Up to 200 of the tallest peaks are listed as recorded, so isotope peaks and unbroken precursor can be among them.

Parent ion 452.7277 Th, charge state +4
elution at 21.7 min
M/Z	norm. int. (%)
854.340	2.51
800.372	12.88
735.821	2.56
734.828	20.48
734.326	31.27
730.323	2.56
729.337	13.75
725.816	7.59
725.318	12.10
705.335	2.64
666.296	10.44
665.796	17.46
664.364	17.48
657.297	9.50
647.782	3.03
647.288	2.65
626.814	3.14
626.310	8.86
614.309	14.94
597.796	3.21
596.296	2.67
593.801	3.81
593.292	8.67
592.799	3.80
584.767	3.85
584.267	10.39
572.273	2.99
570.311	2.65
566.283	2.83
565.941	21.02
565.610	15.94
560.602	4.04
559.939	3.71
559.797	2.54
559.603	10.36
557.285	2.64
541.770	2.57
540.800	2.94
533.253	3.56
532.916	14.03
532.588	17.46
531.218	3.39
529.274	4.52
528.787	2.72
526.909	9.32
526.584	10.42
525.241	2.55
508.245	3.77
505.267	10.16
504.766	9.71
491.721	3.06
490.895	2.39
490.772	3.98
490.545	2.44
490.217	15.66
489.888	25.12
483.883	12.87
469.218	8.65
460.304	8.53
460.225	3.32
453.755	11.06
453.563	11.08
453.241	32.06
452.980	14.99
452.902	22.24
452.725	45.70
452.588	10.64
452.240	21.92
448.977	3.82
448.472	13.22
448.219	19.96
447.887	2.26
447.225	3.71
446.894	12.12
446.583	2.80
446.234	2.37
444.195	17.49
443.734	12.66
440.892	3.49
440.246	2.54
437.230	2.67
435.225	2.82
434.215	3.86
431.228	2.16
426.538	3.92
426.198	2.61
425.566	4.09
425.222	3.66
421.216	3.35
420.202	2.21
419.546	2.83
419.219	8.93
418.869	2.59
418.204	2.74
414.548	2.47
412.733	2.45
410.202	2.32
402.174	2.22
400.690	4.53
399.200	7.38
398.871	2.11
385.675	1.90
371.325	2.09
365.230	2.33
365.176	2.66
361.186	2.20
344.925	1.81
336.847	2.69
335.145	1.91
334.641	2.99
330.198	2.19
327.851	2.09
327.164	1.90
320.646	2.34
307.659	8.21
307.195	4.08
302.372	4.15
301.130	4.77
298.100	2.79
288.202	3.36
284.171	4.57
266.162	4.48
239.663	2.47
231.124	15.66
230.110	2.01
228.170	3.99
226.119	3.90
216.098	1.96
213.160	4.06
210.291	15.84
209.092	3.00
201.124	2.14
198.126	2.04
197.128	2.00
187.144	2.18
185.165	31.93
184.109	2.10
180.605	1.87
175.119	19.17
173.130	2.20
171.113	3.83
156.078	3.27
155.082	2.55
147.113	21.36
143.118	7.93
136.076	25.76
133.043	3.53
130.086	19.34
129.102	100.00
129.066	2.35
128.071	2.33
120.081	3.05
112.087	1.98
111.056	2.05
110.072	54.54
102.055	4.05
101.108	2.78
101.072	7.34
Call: LVKHYTEHADGLC[Carbamidomethyl]HK - almost certain, 99%
Chemical formula: C79H122N24O23S
From protein: Tyrosine-protein kinase Yes (YES1, P07947)
Position in protein: 236-250
Species: Homo sapiens
Order not shown by the fragments: T6-E7
Peak labels: y1 = 147.113; y2 = 284.171; y3 = 444.195; y4 = 557.285; y5 = 614.309; y5^2 = 307.659; y6 = 729.337; y6^2 = 365.176; y7 = 800.372; y7^2 = 400.690; y8^2 = 469.218; y10^2 = 584.267; y11^2 = 665.796; y12^2 = 734.326; y12^3 = 489.888; y13^3 = 532.588; y14^3 = 565.610; b2 = 213.160; b4^2 = 239.663; b8^2 = 504.766; b8^3 = 336.847; b10^2 = 597.796; b10^3 = 398.871; b11^2 = 626.310; y1-18 = 129.102; y1-17 = 130.086; y2-18 = 266.162; y12-18^2 = 725.318; b4-18 = 460.304; a2 = 185.165; parent-18^4 = 448.219; parent-17^4 = 448.472; parent^4 = 452.725; int(GL-28) = 143.118; int(GL) = 171.113; int(VK) = 228.170; int(HY) = 301.130; int(VKH) = 365.230; int(HYTE) = 531.218; immonium K = 101.108; immonium E = 102.055; immonium H = 110.072; immonium C(cam) = 133.043; immonium Y = 136.076; parent^4 isotope = 452.980; b8^2 isotope = 505.267; y14^3 isotope = 565.941; y10^2 isotope = 584.767; b11^2 isotope = 626.814; y11^2 isotope = 666.296; y12-18^2 isotope = 725.816; y12^2 isotope = 734.828

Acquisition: The sample originates from Homo sapiens. Sample conditions: material: cultured breast cancer cells. Protein digestion was performed with trypsin. The data were collected using HCD fragmentation.